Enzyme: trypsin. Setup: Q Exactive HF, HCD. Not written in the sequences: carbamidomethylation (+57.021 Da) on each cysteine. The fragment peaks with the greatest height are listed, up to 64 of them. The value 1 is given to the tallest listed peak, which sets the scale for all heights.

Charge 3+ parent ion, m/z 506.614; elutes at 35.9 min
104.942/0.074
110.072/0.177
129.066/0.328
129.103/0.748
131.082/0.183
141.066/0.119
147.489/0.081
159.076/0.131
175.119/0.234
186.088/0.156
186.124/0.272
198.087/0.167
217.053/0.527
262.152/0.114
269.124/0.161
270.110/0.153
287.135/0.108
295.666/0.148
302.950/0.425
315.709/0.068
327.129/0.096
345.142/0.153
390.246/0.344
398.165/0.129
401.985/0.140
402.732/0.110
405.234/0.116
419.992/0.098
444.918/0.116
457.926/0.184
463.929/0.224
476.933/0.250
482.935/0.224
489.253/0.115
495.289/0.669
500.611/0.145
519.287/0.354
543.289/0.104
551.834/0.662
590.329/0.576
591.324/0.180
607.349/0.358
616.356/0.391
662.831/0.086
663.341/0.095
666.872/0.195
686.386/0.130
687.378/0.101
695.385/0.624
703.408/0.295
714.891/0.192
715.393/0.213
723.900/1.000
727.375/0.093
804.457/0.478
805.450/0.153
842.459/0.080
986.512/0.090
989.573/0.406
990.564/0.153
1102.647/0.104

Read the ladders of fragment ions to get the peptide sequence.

The 3+ precursor at m/z 506.614 corresponds to a neutral mass of 1516.820 Da.

y ions read from the C-terminal end; the starting point is water plus a proton (19.018):
y1 175.119: +156.101 = R
y2 262.152: +87.033 = S
y3 390.246: +128.094 = K
y4 519.287: +129.041 = E
y5 590.329: +71.042 = A
y6 703.408: +113.079 = L/I
y7 804.457: +101.049 = T
y9 989.573: +185.116 = a gap (could be G + K, in either order)
y10 1102.647: +113.074 = L/I
Delta (MH+ - last y): 415.18 = an unassigned stretch

From the N-terminus, the b series, with one proton (1.007) as its origin:
b? 129.066: +128.059 = a gap (could be Q, or A + G, in either order)
b? 186.088: +57.022 = G
b? 287.135: +101.047 = T

Given the precursor mass, the b ion at 287.135 and the y ion at 1102.647 break bonds that are 129.05 apart: E

So far the sequence reads [128.059]GTEL[185.116]TLAEKSR, with masses in place of the unread parts. I and L are not distinguished.

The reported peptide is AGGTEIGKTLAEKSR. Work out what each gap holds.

128.059 = AG (calculated 128.059)
185.116 = GK (calculated 185.116)
Peptide mass: 1516.821 Da (calculated).

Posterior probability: 0.99
What each peak is: 175.119 y1 +R | 262.152 y2 +S | 390.246 y3 +K | 519.287 y4 +E | 590.329 y5 +A | 295.666 y5²⁺ | 703.408 y6 +L | 804.457 y7 +T | 402.732 y7²⁺ | 989.573 y9 +GK | 495.289 y9²⁺ | 1102.647 y10 +I | 551.834 y10²⁺ | 616.356 y11²⁺ +E | 666.872 y12²⁺ +T | 444.918 y12³⁺ | 695.385 y13²⁺ +G | 463.929 y13³⁺ | 723.900 y14²⁺ +G | 482.935 y14³⁺ | 129.066 b2 +AG | 186.088 b3 +G | 287.135 b4 +T | 686.386 y6-NH3 | 607.349 y11-H2O²⁺ | 714.891 y14-H2O²⁺ | 715.393 y14-NH3²⁺ | 269.124 b4-H2O | 398.165 b5-H2O | 500.611 parent-H2O³⁺ | 131.082 internal GT-CO | 141.066 internal GT-H2O | 159.076 internal GT | 186.124 internal GK | 345.142 internal GGTE